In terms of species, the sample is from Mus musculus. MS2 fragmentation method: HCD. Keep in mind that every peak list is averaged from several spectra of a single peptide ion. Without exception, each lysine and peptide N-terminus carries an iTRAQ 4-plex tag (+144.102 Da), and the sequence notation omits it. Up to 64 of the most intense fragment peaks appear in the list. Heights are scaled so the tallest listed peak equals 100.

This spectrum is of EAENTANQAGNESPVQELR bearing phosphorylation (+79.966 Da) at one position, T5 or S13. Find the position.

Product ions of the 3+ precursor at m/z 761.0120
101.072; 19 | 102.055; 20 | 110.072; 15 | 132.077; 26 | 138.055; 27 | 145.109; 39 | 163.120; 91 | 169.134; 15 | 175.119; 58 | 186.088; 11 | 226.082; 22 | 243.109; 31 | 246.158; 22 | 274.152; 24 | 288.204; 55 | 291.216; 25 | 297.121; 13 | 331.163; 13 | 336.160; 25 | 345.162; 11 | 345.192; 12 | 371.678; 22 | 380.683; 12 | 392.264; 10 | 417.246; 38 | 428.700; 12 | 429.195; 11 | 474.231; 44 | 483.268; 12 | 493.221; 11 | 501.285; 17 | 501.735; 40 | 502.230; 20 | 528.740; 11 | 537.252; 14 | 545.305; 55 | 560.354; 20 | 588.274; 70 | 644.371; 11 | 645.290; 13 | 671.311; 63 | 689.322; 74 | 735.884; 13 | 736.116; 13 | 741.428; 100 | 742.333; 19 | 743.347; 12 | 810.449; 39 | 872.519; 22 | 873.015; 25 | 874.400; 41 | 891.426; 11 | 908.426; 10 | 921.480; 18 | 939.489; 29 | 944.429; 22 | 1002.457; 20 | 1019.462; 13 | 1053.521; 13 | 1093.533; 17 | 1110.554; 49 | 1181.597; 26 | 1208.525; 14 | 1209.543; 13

The modification must be on S13, not on T5, to fit b5 at 689.322, b7 at 874.400 and b8 at 1002.457. The location is S13: EAENTANQAGNES[Phospho]PVQELR.

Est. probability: 99%
Ion assignments:
175.12	y1
288.20	y2
417.25	y3
545.31	y4
644.37	y5
741.43	y6
908.43	y7
1208.53	y10
274.15	b1
345.19	b2
474.23	b3
588.27	b4
689.32	b5
874.40	b7
1002.46	b8
810.45	y7-H3PO4
939.49	y8-H3PO4
1019.46	y8-H2O
1053.52	y9-H3PO4
1110.55	y10-H3PO4
1181.60	y11-H3PO4
671.31	b5-H2O
246.16	a1
186.09	internal AN
243.11	internal NQ
101.07	Q immonium
102.06	E immonium
145.11	tag ion
1209.54	y10 13C